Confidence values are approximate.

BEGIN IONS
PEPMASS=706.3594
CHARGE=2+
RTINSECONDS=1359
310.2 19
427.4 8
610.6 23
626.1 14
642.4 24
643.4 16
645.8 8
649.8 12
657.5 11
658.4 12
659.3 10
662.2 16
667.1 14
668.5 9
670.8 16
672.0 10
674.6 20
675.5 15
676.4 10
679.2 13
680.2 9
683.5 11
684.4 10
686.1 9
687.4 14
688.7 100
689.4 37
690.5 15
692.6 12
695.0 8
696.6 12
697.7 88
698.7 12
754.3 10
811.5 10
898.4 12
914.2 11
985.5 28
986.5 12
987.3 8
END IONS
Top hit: ITLVSSGSGTM(+31.99)GAAK, probability 85%; another sequence or form, probability 15%
Chemical formula: C57H102N16O23S
Calculated mass: 1410.7024 Da
Mass error: +1.3 ppm
Matched intensity: 28%
Bond coverage: 4 of 14
Precursor neutral mass: 1410.704 Da
Residues the ladder does not order: T2-V4, S6-G7, S8-K15
Peak labels: 697.7 -> precursor-H2O 2+; 985.5 -> y11; 310.2 -> b3-H2O; 986.5 -> y11 13C; 658.4 -> b7; 649.8 -> y14 2+; 898.4 -> y10; 754.3 -> y8; 427.4 -> b4

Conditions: The sample: organism: Homo sapiens; material: aortic valve tissue extracellular vesicles. Protease for the digest: trypsin. Fragmentation: CID; instrument: Orbitrap Fusion Lumos. Fragment masses are of low resolution, good to about 0.5 m/z.